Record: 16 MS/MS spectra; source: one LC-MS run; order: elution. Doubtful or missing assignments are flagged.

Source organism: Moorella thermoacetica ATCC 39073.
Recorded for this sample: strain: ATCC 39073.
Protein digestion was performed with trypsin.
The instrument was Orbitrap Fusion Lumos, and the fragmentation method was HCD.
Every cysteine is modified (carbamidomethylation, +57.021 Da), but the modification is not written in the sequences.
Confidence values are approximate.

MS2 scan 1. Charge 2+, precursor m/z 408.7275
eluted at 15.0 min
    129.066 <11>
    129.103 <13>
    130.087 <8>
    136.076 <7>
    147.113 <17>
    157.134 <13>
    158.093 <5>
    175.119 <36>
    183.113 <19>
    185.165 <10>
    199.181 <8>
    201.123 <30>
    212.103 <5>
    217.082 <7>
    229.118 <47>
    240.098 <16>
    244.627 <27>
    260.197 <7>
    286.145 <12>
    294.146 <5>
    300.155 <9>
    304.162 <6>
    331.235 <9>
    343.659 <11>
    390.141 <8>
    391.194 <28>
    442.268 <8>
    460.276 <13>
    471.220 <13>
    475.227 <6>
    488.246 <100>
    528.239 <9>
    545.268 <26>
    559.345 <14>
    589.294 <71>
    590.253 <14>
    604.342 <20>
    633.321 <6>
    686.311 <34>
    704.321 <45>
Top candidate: EQVEAIK [very likely]
Theoretical neutral mass: 815.4389 Da
Bond coverage: 5 of 6
Explained peaks: 147.113 -> y1 | 260.197 -> y2 | 331.235 -> y3 | 460.276 -> y4 | 559.345 -> y5 | 129.103 -> y1-H2O | 130.087 -> y1-NH3 | 442.268 -> y4-H2O | 240.098 -> b2-H2O

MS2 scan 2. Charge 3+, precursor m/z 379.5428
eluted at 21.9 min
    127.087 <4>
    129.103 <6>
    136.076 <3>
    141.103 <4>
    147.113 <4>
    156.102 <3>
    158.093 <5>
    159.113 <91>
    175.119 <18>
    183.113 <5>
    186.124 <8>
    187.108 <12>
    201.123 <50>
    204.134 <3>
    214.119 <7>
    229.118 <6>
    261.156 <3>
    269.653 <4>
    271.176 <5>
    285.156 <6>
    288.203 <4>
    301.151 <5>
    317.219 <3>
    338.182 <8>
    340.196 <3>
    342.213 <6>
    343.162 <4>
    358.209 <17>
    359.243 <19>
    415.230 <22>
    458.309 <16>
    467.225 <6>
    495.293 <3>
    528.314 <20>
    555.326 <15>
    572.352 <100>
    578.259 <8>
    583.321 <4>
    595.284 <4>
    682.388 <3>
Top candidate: IKDAIQEYR with an M+1 precursor [likely] or KYEQEVALR with an M+1 precursor [long shot]
Explained peaks for the first candidate: 175.119 -> y1 | 338.182 -> y2 | 467.225 -> y3 | 595.284 -> y4 | 158.093 -> y1-NH3 | 578.259 -> y4-NH3 | 136.076 -> Imm-Y

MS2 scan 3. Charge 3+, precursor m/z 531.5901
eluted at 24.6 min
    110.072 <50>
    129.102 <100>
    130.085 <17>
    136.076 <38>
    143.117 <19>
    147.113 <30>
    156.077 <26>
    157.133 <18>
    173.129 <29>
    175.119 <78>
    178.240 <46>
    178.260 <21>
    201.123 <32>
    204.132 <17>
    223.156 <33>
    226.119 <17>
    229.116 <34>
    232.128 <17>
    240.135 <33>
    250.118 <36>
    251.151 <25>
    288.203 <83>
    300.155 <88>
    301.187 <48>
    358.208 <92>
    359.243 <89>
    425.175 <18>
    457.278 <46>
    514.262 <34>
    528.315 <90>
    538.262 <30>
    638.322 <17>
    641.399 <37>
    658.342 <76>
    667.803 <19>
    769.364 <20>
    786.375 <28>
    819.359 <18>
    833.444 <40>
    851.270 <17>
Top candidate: KELEELCGDRGER with an M+2 precursor [toss-up]
Explained peaks: 175.119 -> y1 | 240.135 -> b2-H2O

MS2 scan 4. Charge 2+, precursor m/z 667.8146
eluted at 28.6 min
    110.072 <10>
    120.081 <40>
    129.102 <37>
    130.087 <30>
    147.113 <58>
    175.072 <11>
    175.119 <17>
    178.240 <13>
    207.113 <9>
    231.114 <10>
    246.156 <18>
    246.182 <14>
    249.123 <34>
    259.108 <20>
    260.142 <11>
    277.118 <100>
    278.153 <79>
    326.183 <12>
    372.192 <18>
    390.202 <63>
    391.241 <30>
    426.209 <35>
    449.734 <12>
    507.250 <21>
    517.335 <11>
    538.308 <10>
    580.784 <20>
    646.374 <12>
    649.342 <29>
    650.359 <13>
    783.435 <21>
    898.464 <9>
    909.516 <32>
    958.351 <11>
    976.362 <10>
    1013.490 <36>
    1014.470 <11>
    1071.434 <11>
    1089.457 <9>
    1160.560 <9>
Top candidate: SSFN[Deamidated]DHEGTLVK [near certain]
Theoretical neutral mass: 1333.6150 Da
Bond coverage: 9 of 11
Explained peaks: 147.113 -> y1 | 246.182 -> y2 | 517.335 -> y5 | 646.374 -> y6 | 783.435 -> y7 | 898.464 -> y8 | 449.734 -> y8 2+ | 1013.490 -> y9 | 507.250 -> y9 2+ | 1160.560 -> y10 | 580.784 -> y10 2+ | 175.072 -> b2 | 976.362 -> b9 | 1089.457 -> b10 | 129.102 -> y1-H2O | 130.087 -> y1-NH3 | 958.351 -> b9-H2O | 1071.434 -> b10-H2O | 110.072 -> Imm-H | 120.081 -> Imm-F

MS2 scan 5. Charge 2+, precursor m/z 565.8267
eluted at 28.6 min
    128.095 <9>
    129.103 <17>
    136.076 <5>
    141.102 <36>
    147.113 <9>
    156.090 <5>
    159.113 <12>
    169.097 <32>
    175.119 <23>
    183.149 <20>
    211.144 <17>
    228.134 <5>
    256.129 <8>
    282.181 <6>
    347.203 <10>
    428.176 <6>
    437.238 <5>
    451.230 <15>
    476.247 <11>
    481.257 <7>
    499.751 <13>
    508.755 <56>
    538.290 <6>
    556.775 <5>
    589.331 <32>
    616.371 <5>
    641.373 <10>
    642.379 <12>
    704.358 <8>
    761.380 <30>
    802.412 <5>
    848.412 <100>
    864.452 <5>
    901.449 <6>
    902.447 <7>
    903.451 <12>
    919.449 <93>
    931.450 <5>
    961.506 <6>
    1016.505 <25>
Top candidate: GVTGTVVVAEAK [toss-up]
Explained peaks: 147.113 -> y1 | 616.371 -> y6 | 129.103 -> a2

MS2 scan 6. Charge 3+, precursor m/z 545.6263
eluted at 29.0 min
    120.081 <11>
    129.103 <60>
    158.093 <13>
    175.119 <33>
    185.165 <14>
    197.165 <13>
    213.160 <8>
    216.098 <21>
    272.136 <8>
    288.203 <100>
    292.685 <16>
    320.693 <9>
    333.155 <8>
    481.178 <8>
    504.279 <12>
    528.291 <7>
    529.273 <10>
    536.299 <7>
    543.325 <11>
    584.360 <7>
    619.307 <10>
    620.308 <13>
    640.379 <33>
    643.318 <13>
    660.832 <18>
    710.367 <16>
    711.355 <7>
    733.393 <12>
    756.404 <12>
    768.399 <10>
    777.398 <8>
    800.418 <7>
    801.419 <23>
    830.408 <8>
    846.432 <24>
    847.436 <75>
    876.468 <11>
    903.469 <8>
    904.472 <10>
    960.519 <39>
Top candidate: VDGRPIGN[Deamidated]GQPGPITR [likely]
Explained peaks: 175.119 -> y1 | 543.325 -> y5 | 640.379 -> y6 | 320.693 -> y6 2+ | 768.399 -> y15 2+ | 158.093 -> y1-NH3

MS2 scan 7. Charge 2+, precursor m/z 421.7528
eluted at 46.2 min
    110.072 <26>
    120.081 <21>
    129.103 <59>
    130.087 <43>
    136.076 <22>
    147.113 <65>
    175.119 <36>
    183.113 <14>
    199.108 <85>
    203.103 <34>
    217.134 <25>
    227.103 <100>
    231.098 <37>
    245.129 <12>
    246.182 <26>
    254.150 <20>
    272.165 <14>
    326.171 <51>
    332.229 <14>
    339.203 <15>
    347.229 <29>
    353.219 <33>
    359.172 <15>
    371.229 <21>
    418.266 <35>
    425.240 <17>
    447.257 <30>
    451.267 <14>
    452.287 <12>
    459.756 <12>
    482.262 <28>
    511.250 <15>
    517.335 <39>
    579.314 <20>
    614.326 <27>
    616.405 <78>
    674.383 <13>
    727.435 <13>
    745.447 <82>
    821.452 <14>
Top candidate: PEVVATVK [near certain]
Theoretical neutral mass: 841.4909 Da
Bond coverage: 7 of 7
Explained peaks: 147.113 -> y1 | 246.182 -> y2 | 347.229 -> y3 | 418.266 -> y4 | 517.335 -> y5 | 616.405 -> y6 | 745.447 -> y7 | 227.103 -> b2 | 326.171 -> b3 | 425.240 -> b4 | 129.103 -> y1-H2O | 130.087 -> y1-NH3 | 727.435 -> y7-H2O | 579.314 -> b6-H2O | 199.108 -> a2 | 371.229 -> int. VVAT

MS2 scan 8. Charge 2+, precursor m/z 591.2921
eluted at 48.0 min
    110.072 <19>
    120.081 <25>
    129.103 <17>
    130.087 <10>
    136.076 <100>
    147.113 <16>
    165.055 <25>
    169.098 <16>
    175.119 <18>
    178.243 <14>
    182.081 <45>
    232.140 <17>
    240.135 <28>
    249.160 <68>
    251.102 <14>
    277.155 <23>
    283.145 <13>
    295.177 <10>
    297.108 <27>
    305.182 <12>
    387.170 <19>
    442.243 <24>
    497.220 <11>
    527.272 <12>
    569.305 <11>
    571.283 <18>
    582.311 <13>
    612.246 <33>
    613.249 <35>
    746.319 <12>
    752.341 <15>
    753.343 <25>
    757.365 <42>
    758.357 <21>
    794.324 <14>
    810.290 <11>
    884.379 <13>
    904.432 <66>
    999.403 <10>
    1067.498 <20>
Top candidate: IYFWEHSAK with an M+1 precursor [near certain]
Theoretical neutral mass: 1179.5713 Da
Bond coverage: 7 of 8
From protein: DUF4352 domain-containing protein (Moth_0486, Q2RL73)
Location: 194-202
Organism: Moorella thermoacetica
Explained peaks: 147.113 -> y1 | 305.182 -> y3 | 442.243 -> y4 | 571.283 -> y5 | 757.365 -> y6 | 904.432 -> y7 | 1067.498 -> y8 | 277.155 -> b2 | 129.103 -> y1-H2O | 130.087 -> y1-NH3 | 249.160 -> a2 | 497.220 -> int. YFW | 110.072 -> Imm-H | 120.081 -> Imm-F | 136.076 -> Imm-Y

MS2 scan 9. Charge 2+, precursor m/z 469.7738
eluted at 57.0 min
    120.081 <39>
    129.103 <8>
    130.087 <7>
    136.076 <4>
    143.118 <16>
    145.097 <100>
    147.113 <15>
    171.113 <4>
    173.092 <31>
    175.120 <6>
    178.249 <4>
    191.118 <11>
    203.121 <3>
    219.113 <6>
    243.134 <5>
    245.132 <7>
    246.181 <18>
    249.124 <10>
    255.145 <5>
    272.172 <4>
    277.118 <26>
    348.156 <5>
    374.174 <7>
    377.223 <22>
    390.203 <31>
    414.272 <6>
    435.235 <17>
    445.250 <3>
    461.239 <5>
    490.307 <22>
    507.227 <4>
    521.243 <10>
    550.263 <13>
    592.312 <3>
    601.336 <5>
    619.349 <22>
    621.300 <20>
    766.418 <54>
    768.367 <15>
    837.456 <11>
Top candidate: FTYIPIGK [toss-up]
Explained peaks: 147.113 -> y1 | 414.272 -> y4 | 249.124 -> b2 | 129.103 -> y1-H2O | 130.087 -> y1-NH3 | 120.081 -> Imm-F | 136.076 -> Imm-Y

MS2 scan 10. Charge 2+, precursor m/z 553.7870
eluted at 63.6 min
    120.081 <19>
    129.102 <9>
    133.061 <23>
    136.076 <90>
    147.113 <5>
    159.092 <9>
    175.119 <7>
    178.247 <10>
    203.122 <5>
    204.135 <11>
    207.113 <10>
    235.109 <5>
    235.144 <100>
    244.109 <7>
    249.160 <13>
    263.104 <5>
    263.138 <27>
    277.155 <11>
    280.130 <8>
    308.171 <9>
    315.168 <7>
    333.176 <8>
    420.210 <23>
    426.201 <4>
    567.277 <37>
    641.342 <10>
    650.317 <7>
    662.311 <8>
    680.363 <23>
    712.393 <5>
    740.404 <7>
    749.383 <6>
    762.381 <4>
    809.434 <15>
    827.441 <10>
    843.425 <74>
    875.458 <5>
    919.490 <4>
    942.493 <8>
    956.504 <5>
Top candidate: IGHLGYVSFN [very likely]
Theoretical neutral mass: 1105.5556 Da
Bond coverage: 5 of 9
Explained peaks: 133.061 -> y1 | 280.130 -> y2 | 308.171 -> b3 | 641.342 -> b6 | 740.404 -> b7 | 827.441 -> b8 | 263.104 -> y2-NH3 | 809.434 -> b8-H2O | 956.504 -> b9-H2O | 120.081 -> Imm-F | 136.076 -> Imm-Y
Another precursor seems to contribute: YVYLFSEGK/2 at m/z 553.28, with 147.113 -> y1 | 204.135 -> y2 | 263.138 -> b2 | 333.176 -> y3 | 420.210 -> y4 | 426.201 -> b3 | 567.277 -> y5 | 680.363 -> y6 | 843.425 -> y7 | 942.493 -> y8

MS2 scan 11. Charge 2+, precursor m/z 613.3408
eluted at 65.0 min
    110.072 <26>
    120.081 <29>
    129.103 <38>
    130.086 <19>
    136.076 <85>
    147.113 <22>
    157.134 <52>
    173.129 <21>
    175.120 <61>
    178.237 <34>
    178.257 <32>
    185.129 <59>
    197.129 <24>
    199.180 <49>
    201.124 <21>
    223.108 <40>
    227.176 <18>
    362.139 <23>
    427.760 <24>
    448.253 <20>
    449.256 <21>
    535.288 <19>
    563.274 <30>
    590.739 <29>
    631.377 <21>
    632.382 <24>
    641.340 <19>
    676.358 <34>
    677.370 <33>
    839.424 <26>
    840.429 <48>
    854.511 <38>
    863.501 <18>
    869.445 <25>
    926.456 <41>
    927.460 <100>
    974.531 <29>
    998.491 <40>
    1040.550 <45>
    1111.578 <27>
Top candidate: LLEDLLDHTR with an M+1 precursor [very likely]
Theoretical neutral mass: 1223.6510 Da
Bond coverage: 5 of 9
Explained peaks: 175.120 -> y1 | 641.340 -> y5 | 869.445 -> y7 | 998.491 -> y8 | 1111.578 -> y9 | 227.176 -> b2 | 199.180 -> a2 | 110.072 -> Imm-H

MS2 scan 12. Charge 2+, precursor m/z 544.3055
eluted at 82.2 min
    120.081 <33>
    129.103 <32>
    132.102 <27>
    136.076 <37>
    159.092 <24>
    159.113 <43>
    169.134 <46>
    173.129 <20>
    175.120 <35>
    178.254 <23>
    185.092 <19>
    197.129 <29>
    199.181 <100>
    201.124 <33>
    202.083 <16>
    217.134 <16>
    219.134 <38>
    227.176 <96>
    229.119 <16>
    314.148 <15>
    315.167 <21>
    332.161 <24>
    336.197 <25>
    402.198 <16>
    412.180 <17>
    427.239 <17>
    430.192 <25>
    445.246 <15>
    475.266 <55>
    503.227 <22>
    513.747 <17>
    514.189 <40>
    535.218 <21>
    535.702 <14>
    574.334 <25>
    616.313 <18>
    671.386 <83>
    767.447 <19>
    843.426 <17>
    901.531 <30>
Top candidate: LLVN[Deamidated]GTGVNSL [toss-up]
Explained peaks: 132.102 -> y1 | 219.134 -> y2 | 227.176 -> b2 | 201.124 -> y2-H2O | 315.167 -> y3-H2O | 843.426 -> y9-H2O | 199.181 -> a2

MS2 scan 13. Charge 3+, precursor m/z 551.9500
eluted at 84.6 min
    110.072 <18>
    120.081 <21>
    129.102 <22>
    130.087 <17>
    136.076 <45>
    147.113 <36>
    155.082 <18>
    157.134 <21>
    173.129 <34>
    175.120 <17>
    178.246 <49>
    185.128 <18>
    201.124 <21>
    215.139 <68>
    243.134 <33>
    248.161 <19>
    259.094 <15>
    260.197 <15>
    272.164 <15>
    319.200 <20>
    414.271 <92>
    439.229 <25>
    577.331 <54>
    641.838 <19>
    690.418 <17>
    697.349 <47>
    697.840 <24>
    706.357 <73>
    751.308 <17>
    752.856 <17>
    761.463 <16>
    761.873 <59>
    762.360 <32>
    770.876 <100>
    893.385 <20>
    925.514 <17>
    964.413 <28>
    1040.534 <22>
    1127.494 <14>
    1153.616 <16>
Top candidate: IEEELDAAALYPGLK, carrying a sodium ion in place of a proton (+21.982 Da) at an undetermined site [very likely]
Explained peaks: 147.113 -> y1 | 260.197 -> y2 | 414.271 -> y4 | 577.331 -> y5 | 690.418 -> y6 | 761.463 -> y7 | 1040.534 -> y10 | 1153.616 -> y11 | 641.838 -> y12 2+ | 706.357 -> y13 2+ | 770.876 -> y14 2+ | 243.134 -> b2 | 751.308 -> b6 | 893.385 -> b8 | 964.413 -> b9 | 129.102 -> y1-H2O | 130.087 -> y1-NH3 | 697.349 -> y13-H2O 2+ | 697.840 -> y13-NH3 2+ | 761.873 -> y14-H2O 2+ | 762.360 -> y14-NH3 2+ | 215.139 -> a2 | 155.082 -> int. PG | 157.134 -> int. AL-CO | 185.128 -> int. AL | 259.094 -> int. EE | 136.076 -> Imm-Y

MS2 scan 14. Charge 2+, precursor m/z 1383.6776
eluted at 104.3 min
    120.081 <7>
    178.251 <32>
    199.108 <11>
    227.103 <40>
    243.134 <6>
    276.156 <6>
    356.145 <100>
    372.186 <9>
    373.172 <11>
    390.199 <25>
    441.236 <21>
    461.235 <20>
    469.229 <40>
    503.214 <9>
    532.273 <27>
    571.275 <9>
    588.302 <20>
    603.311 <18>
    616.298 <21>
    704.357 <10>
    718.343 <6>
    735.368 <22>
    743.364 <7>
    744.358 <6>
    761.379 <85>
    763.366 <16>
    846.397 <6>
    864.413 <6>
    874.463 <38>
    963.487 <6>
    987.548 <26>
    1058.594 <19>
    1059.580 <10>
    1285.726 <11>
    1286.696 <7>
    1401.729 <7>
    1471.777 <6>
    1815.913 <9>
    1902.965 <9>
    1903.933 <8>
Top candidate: PEEIFFTSGGTEADNLALIGTAAANEK [near certain]
Theoretical neutral mass: 2765.3396 Da
Bond coverage: 18 of 26
Explained peaks: 276.156 -> y2 | 390.199 -> y3 | 461.235 -> y4 | 532.273 -> y5 | 603.311 -> y6 | 704.357 -> y7 | 761.379 -> y8 | 874.463 -> y9 | 987.548 -> y10 | 1058.594 -> y11 | 1471.777 -> y15 | 1815.913 -> y19 | 227.103 -> b2 | 356.145 -> b3 | 469.229 -> b4 | 616.298 -> b5 | 763.366 -> b6 | 864.413 -> b7 | 372.186 -> y3-H2O | 373.172 -> y3-NH3 | 743.364 -> y8-H2O | 744.358 -> y8-NH3 | 846.397 -> b7-H2O | 199.108 -> a2 | 441.236 -> a4 | 588.302 -> a5 | 735.368 -> a6 | 243.134 -> int. EI | 120.081 -> Imm-F

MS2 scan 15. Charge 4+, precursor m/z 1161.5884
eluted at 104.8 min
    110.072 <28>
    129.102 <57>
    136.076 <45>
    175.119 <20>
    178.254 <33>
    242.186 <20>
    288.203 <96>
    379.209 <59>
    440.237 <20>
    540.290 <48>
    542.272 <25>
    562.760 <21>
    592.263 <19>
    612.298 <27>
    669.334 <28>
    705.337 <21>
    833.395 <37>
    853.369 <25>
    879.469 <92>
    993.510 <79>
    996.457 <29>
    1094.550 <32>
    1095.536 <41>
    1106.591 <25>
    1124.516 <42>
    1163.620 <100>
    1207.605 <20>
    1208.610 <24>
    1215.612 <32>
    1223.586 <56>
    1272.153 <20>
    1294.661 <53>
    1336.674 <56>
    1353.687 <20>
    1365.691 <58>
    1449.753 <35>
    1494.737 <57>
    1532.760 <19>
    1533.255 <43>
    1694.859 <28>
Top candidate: LQHYYQYQVILKPSPDNVQDLYLQSLEAMGINPLEHDIR with an M+2 precursor [toss-up] or LQHYYQYQVILKPSPDNVQDLYLQ[Deamidated]SLEAMGINPLEHDIR with an M+1 precursor [toss-up]
Explained peaks for the first candidate: 175.119 -> y1 | 288.203 -> y2 | 540.290 -> y4 | 669.334 -> y5 | 879.469 -> y7 | 440.237 -> y7 2+ | 993.510 -> y8 | 1106.591 -> y9 | 1163.620 -> y10 | 1294.661 -> y11 | 1365.691 -> y12 | 1494.737 -> y13 | 1694.859 -> y15 | 1532.760 -> y27 2+ | 379.209 -> b3 | 542.272 -> b4 | 705.337 -> b5 | 833.395 -> b6 | 996.457 -> b7 | 1124.516 -> b8 | 562.760 -> b8 2+ | 1223.586 -> b9 | 612.298 -> b9 2+ | 1336.674 -> b10 | 1449.753 -> b11 | 1215.612 -> b20 2+ | 1272.153 -> b21 2+ | 1353.687 -> b22 2+ | 242.186 -> int. LK | 110.072 -> Imm-H | 136.076 -> Imm-Y | 1533.255 -> y27 2+ M+1

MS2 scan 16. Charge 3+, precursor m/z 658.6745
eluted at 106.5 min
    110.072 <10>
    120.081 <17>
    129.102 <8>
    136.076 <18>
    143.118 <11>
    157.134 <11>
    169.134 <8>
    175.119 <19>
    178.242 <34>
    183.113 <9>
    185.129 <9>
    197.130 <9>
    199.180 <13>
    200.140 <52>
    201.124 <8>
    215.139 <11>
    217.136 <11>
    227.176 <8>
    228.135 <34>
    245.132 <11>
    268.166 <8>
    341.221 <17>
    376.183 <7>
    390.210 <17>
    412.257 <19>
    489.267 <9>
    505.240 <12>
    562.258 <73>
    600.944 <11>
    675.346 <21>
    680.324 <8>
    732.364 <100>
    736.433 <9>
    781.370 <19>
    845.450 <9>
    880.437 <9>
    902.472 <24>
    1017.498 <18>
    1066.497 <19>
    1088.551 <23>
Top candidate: NIIALATGMADGLGLGDNTR with an M+1 precursor [near certain]
Theoretical neutral mass: 1972.0048 Da
Bond coverage: 12 of 19
Explained peaks: 175.119 -> y1 | 390.210 -> y3 | 505.240 -> y4 | 562.258 -> y5 | 675.346 -> y6 | 732.364 -> y7 | 845.450 -> y8 | 902.472 -> y9 | 1017.498 -> y10 | 228.135 -> b2 | 341.221 -> b3 | 412.257 -> b4 | 680.324 -> y14-H2O 2+ | 736.433 -> b8-H2O | 200.140 -> a2 | 157.134 -> int. IA-CO | 185.129 -> int. IA | 199.180 -> int. II-CO | 227.176 -> int. II